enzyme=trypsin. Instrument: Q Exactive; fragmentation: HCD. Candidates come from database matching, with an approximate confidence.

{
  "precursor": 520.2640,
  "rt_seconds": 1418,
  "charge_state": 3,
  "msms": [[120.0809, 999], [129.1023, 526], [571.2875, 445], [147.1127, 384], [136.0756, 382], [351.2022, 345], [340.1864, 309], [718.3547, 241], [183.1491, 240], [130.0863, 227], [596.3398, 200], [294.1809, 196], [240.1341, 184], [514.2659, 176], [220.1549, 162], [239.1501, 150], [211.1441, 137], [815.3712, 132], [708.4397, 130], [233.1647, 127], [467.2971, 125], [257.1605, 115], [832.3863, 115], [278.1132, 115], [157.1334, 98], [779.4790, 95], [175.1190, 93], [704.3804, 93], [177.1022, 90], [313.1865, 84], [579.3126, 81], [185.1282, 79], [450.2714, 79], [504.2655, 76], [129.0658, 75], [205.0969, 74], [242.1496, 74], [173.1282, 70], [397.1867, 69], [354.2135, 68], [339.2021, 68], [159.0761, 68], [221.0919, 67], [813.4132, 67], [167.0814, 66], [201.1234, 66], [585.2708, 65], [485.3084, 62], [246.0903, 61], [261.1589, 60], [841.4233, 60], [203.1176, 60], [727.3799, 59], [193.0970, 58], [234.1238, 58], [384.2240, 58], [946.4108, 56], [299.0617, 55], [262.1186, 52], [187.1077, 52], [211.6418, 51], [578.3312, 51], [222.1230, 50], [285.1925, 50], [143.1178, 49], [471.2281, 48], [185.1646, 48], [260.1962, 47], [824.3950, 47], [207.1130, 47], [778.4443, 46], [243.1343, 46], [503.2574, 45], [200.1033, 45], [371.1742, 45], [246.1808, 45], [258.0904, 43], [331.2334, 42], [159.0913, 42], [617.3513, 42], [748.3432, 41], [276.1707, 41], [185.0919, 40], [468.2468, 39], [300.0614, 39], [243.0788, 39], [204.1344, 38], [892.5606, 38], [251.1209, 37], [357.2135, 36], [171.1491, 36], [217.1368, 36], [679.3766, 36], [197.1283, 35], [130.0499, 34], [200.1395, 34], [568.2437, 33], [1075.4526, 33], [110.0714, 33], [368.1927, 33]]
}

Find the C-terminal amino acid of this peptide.
K, lysine.

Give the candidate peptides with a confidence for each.
1. KQPIEMNFGYGFK	99%

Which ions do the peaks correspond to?
147.1127 [y1 +K]; 294.1809 [y2 +F]; 351.2022 [y3 +G]; 514.2659 [y4 +Y]; 571.2875 [y5 +G]; 718.3547 [y6 +F]; 257.1605 [b2 +KQ]; 354.2135 [b3 +P]; 467.2971 [b4 +I]; 596.3398 [b5 +E]; 727.3799 [b6 +M]; 841.4233 [b7 +N]; 129.1023 [y1-18]; 130.0863 [y1-17]; 276.1707 [y2-18]; 815.3712 [y7-17]; 946.4108 [y8-17]; 1075.4526 [y9-17]; 239.1501 [b2-18]; 240.1341 [b2-17]; 120.0809 [b2-18^2]; 450.2714 [b4-17]; 578.3312 [b5-18]; 579.3126 [b5-17]; 824.3950 [b7-17]; 177.1022 [internal FG-28]; 183.1491 [internal PI-28]; 193.0970 [internal GY-28]; 205.0969 [internal FG]; 211.1441 [internal PI]; 221.0919 [internal GY]; 234.1238 [internal NF-28]; 243.1343 [internal IE]; 246.0903 [internal MN]; 262.1186 [internal NF]; 278.1132 [internal GYG]; 339.2021 [internal QPI]; 340.1864 [internal PIE]; 468.2468 [internal QPIE]; 471.2281 [internal PIEM]; 585.2708 [internal PIEMN]; 136.0756 [Y immonium]

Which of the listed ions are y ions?
y1, y2, y3, y4, y5 and y6.

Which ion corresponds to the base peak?
That peak, m/z 120.0809, is b2-18^2: the first 2 residues (KQ), charge 2+ after loss of water.

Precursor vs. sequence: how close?
+3.3 ppm, based on a calculated m/z of 520.2623.

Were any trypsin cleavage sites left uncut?
1; cleavage was missed after K1.